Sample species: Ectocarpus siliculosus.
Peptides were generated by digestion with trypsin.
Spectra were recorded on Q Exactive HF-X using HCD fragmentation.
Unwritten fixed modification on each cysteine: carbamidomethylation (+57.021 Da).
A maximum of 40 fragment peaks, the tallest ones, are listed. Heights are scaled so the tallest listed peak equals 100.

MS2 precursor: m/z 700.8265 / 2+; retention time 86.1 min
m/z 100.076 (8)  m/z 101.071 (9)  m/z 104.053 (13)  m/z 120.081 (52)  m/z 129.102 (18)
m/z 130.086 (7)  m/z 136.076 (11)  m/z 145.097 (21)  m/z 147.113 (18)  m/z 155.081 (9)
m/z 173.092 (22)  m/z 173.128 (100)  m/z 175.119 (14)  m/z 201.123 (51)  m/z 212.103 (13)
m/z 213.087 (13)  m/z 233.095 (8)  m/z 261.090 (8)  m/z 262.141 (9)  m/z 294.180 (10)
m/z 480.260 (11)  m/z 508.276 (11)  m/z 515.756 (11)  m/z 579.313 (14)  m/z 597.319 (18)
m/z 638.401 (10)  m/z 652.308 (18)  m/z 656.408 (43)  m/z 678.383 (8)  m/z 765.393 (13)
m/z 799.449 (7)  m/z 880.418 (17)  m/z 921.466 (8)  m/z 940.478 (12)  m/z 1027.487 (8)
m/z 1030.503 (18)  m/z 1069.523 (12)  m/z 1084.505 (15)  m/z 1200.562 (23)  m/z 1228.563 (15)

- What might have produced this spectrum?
  ATGSGFDLGDWFK (99%)

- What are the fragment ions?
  {"F immonium": 120.081, "y1-H2O": 129.102, "y1-NH3": 130.086, "a2": 145.097, "y1": 147.113, "b2-H2O": 155.081, "b2": 173.092, "b3-H2O": 212.103, "y2": 294.180, "y3": 480.260, "y5": 652.308, "y6": 765.393, "y7": 880.418, "y8": 1027.487, "y9": 1084.505, "y11": 1228.563}

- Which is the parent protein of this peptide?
  NADH:ubiquinone oxidoreductase complex I (Esi_0013_0187, D8LEE1), residues 49 to 61.

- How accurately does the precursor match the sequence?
  From the calculated m/z, 700.8277, an error of -1.7 ppm follows.